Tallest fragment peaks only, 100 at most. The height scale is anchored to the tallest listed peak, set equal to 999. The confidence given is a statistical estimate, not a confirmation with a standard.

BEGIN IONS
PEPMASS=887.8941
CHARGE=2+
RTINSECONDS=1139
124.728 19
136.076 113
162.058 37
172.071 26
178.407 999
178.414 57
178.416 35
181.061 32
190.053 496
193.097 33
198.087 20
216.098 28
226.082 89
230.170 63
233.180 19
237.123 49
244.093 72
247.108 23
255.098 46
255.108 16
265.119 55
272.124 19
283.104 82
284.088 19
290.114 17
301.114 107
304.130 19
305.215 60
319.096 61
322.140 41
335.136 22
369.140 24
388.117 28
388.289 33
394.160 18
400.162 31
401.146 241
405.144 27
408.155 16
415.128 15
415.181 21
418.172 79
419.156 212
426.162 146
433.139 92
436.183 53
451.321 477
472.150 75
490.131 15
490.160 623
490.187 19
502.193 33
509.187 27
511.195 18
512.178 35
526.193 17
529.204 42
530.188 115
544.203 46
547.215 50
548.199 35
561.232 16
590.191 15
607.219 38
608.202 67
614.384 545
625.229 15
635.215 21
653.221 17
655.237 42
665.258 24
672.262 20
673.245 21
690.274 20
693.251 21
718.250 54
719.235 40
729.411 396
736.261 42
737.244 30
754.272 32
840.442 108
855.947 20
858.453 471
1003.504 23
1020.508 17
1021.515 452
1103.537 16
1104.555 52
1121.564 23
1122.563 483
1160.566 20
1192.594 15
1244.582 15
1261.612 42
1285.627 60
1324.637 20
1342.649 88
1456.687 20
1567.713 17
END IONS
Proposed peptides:
#1 (ac)-M(ox)ENGYTYEDYK(tmtpro) (99%)
Mods: acetylation on the N-terminus, oxidation on M1 and a TMTpro tag on K11; Intensity explained: 67%; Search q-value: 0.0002; Precursor neutral mass: 1773.774 Da; Residues whose order the peaks leave open: none
Annotated peaks: {"imm. Y": 136.076, "a1": 162.058, "internal NG": 172.071, "b1": 190.053, "internal EN-CO": 216.098, "internal EN-H2O": 226.082, "internal YT-CO": 237.123, "internal EN": 244.093, "internal YT-H2O": 247.108, "b2-CH4SO": 255.098, "internal YT": 265.119, "internal ENG-H2O": 283.104, "internal ENG": 301.114, "internal GYT-H2O": 304.130, "cleaved tag": 305.215, "b2": 319.096, "internal GYT": 322.140, "internal NGY": 335.136, "b3-CH4SO": 369.140, "internal TYE": 394.160, "a3": 405.144, "b3-H2O": 415.128, "b4-CH4SO": 426.162, "b3": 433.139, "internal NGYT": 436.183, "y1": 451.321, "b4-H2O": 472.150, "b4": 490.160, "internal TYED": 509.187, "y2": 614.384, "a5": 625.229, "b5-H2O": 635.215, "b5": 653.221, "b6-CH4SO": 690.274, "y3": 729.411, "b6-H2O": 736.261, "b6-NH3": 737.244, "b6": 754.272, "y4-H2O": 840.442, "y4": 858.453, "y5-H2O": 1003.504, "y5": 1021.515, "y6-H2O": 1104.555, "y6": 1122.563, "y7": 1285.627, "y8-H2O": 1324.637, "y8": 1342.649, "y9": 1456.687, "y10-H2O": 1567.713}

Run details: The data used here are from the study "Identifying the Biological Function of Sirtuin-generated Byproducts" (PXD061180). Organism(s): Homo sapiens. Sample details: strain: HCT116; material: cell lysate; extract: soluble fraction after 48-58 °C heat gradient; multiplexed treatments: water control, O-acetyl-ADP-ribose, ADP-ribose, nicotinamide, NAD, AMP (1 mM each). Digestion was done with trypsin. The fragmentation method was HCD, and the measurements were made on Orbitrap Fusion Lumos.